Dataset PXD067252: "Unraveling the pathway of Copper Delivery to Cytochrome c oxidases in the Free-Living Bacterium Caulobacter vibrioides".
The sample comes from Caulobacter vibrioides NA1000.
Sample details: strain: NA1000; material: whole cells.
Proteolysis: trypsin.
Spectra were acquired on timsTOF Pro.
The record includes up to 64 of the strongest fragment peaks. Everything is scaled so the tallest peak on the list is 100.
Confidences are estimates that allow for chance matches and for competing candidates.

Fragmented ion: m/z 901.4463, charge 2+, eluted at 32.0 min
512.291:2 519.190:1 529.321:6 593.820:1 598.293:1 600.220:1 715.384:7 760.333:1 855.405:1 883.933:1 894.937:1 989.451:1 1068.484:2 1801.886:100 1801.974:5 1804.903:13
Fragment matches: 529.321 y4, 715.384 y6, 519.190 b5, 760.333 b8, 512.291 y4-NH3, 855.405 b9-H2O, 1801.886 prec
ID: AC[Carbamidomethyl]GETVAAIVDADPTRR
Estimated confidence: 90%
Could also be: none close
Elemental formula: C73H124N24O27S
Monoisotopic mass: 1800.8788 Da
Explained intensity: 82%
Backbone bonds with an ion: 4 of 16
From protein: UDP-perosamine 4-acetyl transferase PerB (perB, A0A0H3C781)
Position in protein: 28-44
Observed mass: 1800.878 Da